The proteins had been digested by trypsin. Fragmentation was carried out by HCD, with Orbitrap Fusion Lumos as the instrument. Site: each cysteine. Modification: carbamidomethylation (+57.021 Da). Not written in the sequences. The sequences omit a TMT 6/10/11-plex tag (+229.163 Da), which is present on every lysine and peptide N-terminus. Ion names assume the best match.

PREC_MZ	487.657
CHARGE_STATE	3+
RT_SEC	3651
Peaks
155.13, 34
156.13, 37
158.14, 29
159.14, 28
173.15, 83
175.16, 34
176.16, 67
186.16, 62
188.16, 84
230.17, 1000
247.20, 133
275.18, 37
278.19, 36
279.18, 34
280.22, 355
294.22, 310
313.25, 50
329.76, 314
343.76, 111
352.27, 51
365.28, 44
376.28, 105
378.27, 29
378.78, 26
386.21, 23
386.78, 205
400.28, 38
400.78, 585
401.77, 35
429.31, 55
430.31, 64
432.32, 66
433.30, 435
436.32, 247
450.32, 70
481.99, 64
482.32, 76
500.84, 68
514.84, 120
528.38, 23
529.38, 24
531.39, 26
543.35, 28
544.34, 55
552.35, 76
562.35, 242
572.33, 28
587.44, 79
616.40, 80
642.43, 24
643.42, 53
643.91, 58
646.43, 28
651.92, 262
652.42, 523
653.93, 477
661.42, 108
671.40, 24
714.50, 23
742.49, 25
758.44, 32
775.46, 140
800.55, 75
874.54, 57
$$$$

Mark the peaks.
376.28 y1 +K | 433.30 y2 +G | 562.35 y3 +E | 661.42 y4 +V | 775.46 y5 +N | 874.54 y6 +V | 587.44 b1 +K | 294.22 b1^2 | 343.76 b2^2 +V | 800.55 b3 +N | 400.78 b3^2 | 450.32 b4^2 +V | 514.84 b5^2 +E | 543.35 b6^2 +G | 544.34 y3-18 | 758.44 y5-17 | 481.99 p-17^3 | 230.17 whole tag | 482.32 p-17^3 iso1

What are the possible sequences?
KVNVEGK (very high, 99%)

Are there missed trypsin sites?
Yes, 1; the enzyme did not cut after K1.